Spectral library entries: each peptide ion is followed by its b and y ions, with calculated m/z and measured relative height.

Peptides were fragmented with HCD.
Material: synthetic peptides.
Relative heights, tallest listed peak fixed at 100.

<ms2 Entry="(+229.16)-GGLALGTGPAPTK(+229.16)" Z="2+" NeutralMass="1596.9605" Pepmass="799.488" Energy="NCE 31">
<x>287.192 344.213 376.276 457.297 528.334 574.376 641.418 698.440 742.466 799.488 856.509 900.535 957.557 1024.599 1070.641 1141.678 1222.699 1311.783</x>
<ab>1 1 1 1 2 3 2 1 1 100 1 1 2 1 1 1 1 1</ab>
<ann>"b1" "b2" "y1" "b3" "b4" "y3" "b5" "b6" "y5" "y6" "b8" "y7" "y8" "b10" "y9" "y10" "b12" "y12"</ann>
</ms2>

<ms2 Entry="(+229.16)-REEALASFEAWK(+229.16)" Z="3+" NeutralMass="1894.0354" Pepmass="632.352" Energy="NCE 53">
<x>193.639 258.161 322.682 358.200 376.276 386.271 414.742 450.261 493.777 515.314 562.355 633.392 644.357 715.394 762.435 828.478 899.515 986.547</x>
<ab>12 17 100 34 75 16 24 11 5 6 18 8 23 15 2 7 2 1</ab>
<ann>"b1 2+" "b2 2+" "b3 2+" "b4 2+" "y1" "b1" "b5 2+" "b6 2+" "b7 2+" "b2" "y2" "y3" "b3" "b4" "y4" "b5" "b6" "b7"</ann>
</ms2>

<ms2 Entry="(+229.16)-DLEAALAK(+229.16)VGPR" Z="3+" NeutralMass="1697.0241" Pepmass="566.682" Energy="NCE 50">
<x>175.119 272.172 329.193 345.197 428.262 428.782 458.281 485.324 520.843 556.361 587.324 620.882 635.892 658.361 677.424 729.398 785.519 842.482 856.557 913.519 969.641 1040.678 1111.715 1240.757</x>
<ab>33 12 23 93 17 1 40 4 2 4 100 1 5 82 2 70 6 24 8 14 6 7 7 3</ab>
<ann>"y1" "y2" "y3" "b1" "y4" "y6 2+" "b2" "y7 2+" "y8 2+" "y9 2+" "b3" "y10 2+" "b8 2+" "b4" "y11 2+" "b5" "y5" "b6" "y6" "b7" "y7" "y8" "y9" "y10"</ann>
</ms2>

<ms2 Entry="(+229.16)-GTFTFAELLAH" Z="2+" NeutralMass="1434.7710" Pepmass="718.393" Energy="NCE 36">
<x>156.077 227.114 287.192 340.198 388.239 453.282 535.308 636.355 783.424 854.461 983.504 1096.588 1209.672 1280.709</x>
<ab>100 43 2 7 3 2 5 12 14 13 39 19 8 3</ab>
<ann>"y1" "y2" "b1" "y3" "b2" "y4" "b3" "b4" "b5" "b6" "b7" "b8" "b9" "b10"</ann>
</ms2>